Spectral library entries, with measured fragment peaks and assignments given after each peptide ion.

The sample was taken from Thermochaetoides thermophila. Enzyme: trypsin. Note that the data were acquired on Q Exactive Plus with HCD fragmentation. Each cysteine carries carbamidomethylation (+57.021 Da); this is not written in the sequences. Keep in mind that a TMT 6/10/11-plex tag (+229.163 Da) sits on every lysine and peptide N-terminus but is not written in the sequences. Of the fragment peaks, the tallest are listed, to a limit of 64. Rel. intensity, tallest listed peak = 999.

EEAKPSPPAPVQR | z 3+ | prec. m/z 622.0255
110.071 69
173.149 44
173.469 209
175.119 268 y(1)
188.159 46
230.170 479 tag ion
248.180 234
286.150 48 y(2)-NH3
331.217 52 a(1)
359.212 71 b(1)
376.275 112
382.723 52 y(7)²⁺
444.780 137
458.778 330 b(4)²⁺
472.772 74
482.269 76 y(4)-NH3
488.252 80 b(2)
499.298 48 y(4)
536.824 113
541.814 75 b(6)-H2O²⁺
550.821 269 b(6)²⁺
559.292 68 b(3)
562.356 56
568.345 43
585.350 45
590.341 58 b(7)-H2O²⁺
599.343 45 b(7)²⁺
600.680 105
612.687 51
612.843 55
616.357 85 precursor-NH3³⁺
616.689 118 precursor-NH3³⁺ 13C
667.384 108 y(6)
669.392 89
681.349 49
683.392 298 b(9)²⁺
683.893 337 b(9)²⁺ 13C
688.912 72 y(11)²⁺
689.412 73 y(11)²⁺ 13C
697.420 114
725.407 79
732.419 62
753.936 100
759.420 57
761.433 63
764.440 258 y(7)
781.450 72 b(11)²⁺
781.954 137
816.418 58
817.963 80
818.453 122
845.464 132
846.964 141
853.476 113
853.974 648
854.474 894
855.477 999
916.545 50 b(4)
948.525 389 y(9)
1084.574 57
1085.589 89
1087.601 91
1088.569 62
1550.804 43
Chance of being right: 99%

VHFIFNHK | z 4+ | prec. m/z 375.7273
110.071 999 immonium H
120.081 947 immonium F
156.077 35
176.160 20
188.160 21
190.061 24
207.087 24
211.658 21
217.097 29
219.655 338
224.114 17 internal NH-CO
229.166 21
230.170 728 tag ion
233.165 214 internal FI-CO
233.652 153 b(2)²⁺
235.082 32
245.092 17
248.181 20
252.109 27 internal NH
257.139 20 internal HF-CO
257.171 243 y(2)²⁺
261.159 76 internal FI
262.118 21 internal FN
266.165 22
285.134 22 internal HF
293.189 47
296.675 24
297.165 127
301.243 328 a(1)
305.679 105 y(3)-NH3²⁺
307.186 158 b(3)²⁺
313.244 21
314.192 85 y(3)²⁺
328.235 19
328.255 18
329.238 613 b(1)
330.269 18
331.255 23
349.731 91
354.156 40
356.208 20
359.249 18 y(1)-NH3
363.728 46 b(4)²⁺
370.207 48
379.213 199 y(4)-NH3²⁺
382.150 31
386.260 45
387.726 74 y(4)²⁺
399.177 20 internal FNH
400.160 23
435.755 44 y(5)-NH3²⁺
438.302 116 a(2)
444.269 41 y(5)²⁺
465.294 28
466.297 746 b(2)
509.291 19 y(6)-NH3²⁺
513.335 151 y(2)
585.371 43 a(3)
610.351 45 y(3)-NH3
613.366 187 b(3)
627.378 60 y(3)
726.450 37 b(4)
757.420 39 y(4)-NH3
774.447 31 y(4)
Chance of being right: 99%

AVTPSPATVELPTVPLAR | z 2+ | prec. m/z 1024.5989
113.844 81
113.849 44
113.899 98
113.904 47
171.985 32
173.460 44
173.470 250
175.118 129 y(1)
183.148 28
188.159 28
230.169 395 tag ion
248.180 53
273.211 182 a(1)
300.203 33
301.206 551 b(1)
372.280 185 a(2)
376.274 40
399.271 27
400.274 778 b(2)
439.265 115 y(4)-NH3
456.291 214 y(4)
457.295 218
457.332 72
468.772 29
473.326 117 a(3)
483.312 56 b(3)-H2O
498.255 52 internal PATVE
500.320 59
501.322 982 b(3)
518.303 90
555.359 47 y(5)
591.832 27
656.406 31 y(6)
657.411 70 a(5)
682.398 29 y(13)²⁺
685.407 238 b(5)
753.460 380 y(7)
795.421 41
853.501 67 b(7)
854.494 28
866.544 288 y(8)
954.548 90 b(8)
995.588 137 y(9)
1002.584 255
1009.590 31
1015.593 124 precursor-H2O²⁺
1016.097 189 precursor-H2O²⁺ 13C
1053.611 58 b(9)
1094.657 82 y(10)
1182.652 234 b(10)
1195.703 100 y(11)
1266.740 42 y(12)
1295.738 188 b(11)
1363.791 352 y(13)
1450.827 103 y(14)
1503.854 46
1547.875 999 y(15)
1592.902 34 b(14)
1593.905 37 b(14) 13C
1604.893 57
1648.925 257 y(16)
1747.989 87 y(17)
1819.029 32
1891.046 36
Chance of being right: 99%